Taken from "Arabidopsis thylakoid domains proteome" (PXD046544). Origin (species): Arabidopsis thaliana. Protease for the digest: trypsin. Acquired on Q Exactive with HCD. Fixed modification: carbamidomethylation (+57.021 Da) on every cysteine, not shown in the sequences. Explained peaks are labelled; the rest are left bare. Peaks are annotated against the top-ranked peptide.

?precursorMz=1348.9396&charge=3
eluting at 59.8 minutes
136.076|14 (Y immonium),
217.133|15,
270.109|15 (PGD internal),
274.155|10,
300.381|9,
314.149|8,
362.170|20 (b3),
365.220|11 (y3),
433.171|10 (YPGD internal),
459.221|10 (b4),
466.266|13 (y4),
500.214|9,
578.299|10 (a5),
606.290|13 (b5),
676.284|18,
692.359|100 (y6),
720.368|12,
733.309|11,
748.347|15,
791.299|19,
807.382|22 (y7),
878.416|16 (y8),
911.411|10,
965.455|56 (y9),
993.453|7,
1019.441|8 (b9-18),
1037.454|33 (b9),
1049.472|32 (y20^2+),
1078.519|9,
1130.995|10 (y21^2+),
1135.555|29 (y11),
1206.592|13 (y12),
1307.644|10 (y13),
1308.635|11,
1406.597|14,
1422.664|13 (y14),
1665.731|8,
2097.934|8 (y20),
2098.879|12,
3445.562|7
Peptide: [Formyl]-YLGPFSENTPSYLTGEYPGDYGWDTAGLSADPETFAK
Confidence: 40%
Close rivals: something else 60%
Measured neutral mass: 4043.797 Da